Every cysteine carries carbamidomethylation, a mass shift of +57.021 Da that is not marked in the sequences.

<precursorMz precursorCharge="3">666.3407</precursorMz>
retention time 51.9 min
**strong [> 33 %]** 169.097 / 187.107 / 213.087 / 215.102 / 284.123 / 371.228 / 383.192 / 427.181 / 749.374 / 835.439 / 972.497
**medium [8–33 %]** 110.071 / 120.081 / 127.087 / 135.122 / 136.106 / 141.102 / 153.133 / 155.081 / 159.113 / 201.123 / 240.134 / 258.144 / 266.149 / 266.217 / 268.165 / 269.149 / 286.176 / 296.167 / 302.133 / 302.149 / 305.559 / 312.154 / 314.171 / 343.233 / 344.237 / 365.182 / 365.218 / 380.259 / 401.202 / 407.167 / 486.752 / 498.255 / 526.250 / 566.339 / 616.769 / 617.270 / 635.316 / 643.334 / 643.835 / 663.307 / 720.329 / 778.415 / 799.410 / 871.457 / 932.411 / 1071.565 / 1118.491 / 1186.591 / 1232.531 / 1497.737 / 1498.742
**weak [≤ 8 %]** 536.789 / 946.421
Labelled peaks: 215.102 b2, 749.374 y13²⁺, 187.107 a2, 383.192 b4-H2O, 835.439 y7, 427.181 internal-PDVD, 972.497 y8, 213.087 internal-PD, 284.123 internal-DVS-H2O, 566.339 y4, 312.154 internal-VPD, 526.250 internal-PDVDV, 135.122 y1-H2O, 663.307 internal-PDVDVH, 643.835 y11²⁺ isotope, 643.334 y11²⁺, 778.415 y6, 153.133 y1, 266.217 y2, 314.171 b3, 486.752 y8²⁺, 401.202 b4, 1186.591 y10, 110.071 H immonium, 302.133 internal-DVS, 1498.742 y13 isotope, 127.087 internal-GP-CO, 1071.565 y9, 1497.737 y13, 136.106 y1-NH3, 155.081 internal-GP, 380.259 y3, 286.176 a3, 407.167 internal-HGPD
Suggested sequence: VDVSVPDVDVHGPDWNLK(+6.02)
Posterior probability: 0.99
Chemical formula: C83[13C]6H135N23O29
Precursor error: +0.3 ppm
Intensity explained: 70%
Cleavages seen: 14 of 17
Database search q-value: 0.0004
Protein match: AHNAK nucleoprotein (Ahnak, E9Q616)
Precursor neutral mass: 1996.000 Da

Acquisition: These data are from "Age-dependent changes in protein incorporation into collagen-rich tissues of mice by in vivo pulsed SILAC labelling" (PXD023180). The sample was sourced from Mus musculus. Enzyme used for proteolysis: trypsin. The experiment used HCD for fragmentation.